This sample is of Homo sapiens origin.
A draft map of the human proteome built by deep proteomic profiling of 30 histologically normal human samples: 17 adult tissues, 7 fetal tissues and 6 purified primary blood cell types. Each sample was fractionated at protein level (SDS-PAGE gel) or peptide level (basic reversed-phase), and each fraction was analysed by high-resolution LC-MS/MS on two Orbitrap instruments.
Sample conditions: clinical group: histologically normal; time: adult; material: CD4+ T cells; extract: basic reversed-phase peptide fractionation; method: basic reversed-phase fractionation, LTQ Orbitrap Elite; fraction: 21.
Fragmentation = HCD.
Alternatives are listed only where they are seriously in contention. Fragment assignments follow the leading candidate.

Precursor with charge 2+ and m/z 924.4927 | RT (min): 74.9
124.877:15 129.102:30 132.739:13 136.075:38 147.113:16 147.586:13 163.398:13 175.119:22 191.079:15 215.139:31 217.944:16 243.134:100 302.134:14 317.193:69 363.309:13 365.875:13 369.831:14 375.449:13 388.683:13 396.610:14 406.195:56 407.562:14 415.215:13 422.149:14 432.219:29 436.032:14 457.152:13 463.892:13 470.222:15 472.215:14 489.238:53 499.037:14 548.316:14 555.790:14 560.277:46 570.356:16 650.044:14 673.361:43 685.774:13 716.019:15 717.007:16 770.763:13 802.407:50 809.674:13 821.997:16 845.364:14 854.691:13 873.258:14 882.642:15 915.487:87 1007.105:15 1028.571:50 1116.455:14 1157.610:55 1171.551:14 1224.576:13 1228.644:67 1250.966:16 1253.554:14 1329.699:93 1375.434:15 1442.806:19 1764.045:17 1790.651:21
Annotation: y1 +R (175.119), y3 +AA (317.193), y4 +N[Deamidated] (432.219), y5 +G (489.238), y6 +A (560.277), y7 +L (673.361), y8 +E (802.407), y9 +L (915.487), y10 +I (1028.571), y11 +E (1157.610), y12 +A (1228.644), y13 +T (1329.699), b2 +LE (243.134), b3 +Y (406.195), y5-NH3 (472.215), a2 (215.139), internal TAE (302.134), internal LTAE (415.215), imm(Y) (136.075)
Peptide candidates: {"LEYLTAEILELAGN[Deamidated]AAR": 0.99}
Elemental formula: C82H134N20O28
Mass error: +1.7 ppm
Share of listed intensity explained: 58%
Order not shown by the fragments: L1-E2